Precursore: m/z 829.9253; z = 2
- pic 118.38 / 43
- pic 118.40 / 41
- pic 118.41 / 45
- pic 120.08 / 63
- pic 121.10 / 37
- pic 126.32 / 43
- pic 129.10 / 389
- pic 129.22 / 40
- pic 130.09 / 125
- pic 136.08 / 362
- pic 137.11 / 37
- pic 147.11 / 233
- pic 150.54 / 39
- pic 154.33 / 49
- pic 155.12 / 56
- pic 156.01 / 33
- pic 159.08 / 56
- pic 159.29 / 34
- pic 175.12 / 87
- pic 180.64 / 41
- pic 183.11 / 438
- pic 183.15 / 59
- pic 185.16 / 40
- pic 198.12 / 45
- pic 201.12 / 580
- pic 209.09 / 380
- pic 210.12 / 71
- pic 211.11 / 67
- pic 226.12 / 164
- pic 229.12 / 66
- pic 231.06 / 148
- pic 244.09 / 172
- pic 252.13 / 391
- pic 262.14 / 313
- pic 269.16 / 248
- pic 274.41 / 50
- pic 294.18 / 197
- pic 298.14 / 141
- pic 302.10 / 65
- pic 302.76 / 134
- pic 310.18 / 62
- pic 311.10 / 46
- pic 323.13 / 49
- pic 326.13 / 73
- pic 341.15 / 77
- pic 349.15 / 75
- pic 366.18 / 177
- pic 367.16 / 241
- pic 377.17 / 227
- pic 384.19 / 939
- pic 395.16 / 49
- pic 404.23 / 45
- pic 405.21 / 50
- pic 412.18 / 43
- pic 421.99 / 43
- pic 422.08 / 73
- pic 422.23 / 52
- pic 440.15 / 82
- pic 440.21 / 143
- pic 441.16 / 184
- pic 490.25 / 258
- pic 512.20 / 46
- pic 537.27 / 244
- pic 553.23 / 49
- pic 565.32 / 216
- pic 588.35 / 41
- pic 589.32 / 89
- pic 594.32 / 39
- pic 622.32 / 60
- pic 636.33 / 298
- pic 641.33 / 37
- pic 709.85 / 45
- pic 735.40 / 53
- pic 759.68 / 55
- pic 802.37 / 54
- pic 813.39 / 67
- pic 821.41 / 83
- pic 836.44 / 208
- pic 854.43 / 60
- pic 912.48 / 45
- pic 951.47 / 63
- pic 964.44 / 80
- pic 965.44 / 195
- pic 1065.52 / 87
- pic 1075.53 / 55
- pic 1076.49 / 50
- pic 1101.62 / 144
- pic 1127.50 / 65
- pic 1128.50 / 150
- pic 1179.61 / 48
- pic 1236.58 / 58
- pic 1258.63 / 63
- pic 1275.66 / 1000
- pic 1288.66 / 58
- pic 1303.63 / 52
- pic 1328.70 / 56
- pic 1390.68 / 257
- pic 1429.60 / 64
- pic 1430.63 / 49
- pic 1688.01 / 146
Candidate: (+26.02)-NKDPLNDTVVDQFK
Reliability: 90%
Mods: an acetaldehyde adduct on the N-terminus
Calculated monoisotopic mass: 1657.8312 Da
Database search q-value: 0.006
Measured neutral mass: 1657.836 Da
Stretches of unproven order: N1-K2, P4-L5
Marked peaks: imm F (120.08), y1-H2O (129.10), y1-NH3 (130.09), y1 (147.11), b2-NH3 (252.13), b2 (269.16), y2 (294.18), b3-H2O (366.18), b3-NH3 (367.16), b3 (384.19), y3-H2O (404.23), y3-NH3 (405.21), y3 (422.23), DPLN internal (440.21), y4 (537.27), b5 (594.32), y5 (636.33), y6 (735.40), precursor-NH3++ (821.41), y7 (836.44), y8 (951.47), y9 (1065.52), y11-NH3 (1258.63), y11 (1275.66), y12 (1390.68)

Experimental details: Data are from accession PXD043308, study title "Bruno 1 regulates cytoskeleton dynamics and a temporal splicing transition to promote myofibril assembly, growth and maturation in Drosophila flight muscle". organism=Drosophila melanogaster. Conditions of this sample: material: flight muscle. Proteins were cut into peptides with trypsin. Instrument: Q Exactive HF, HCD.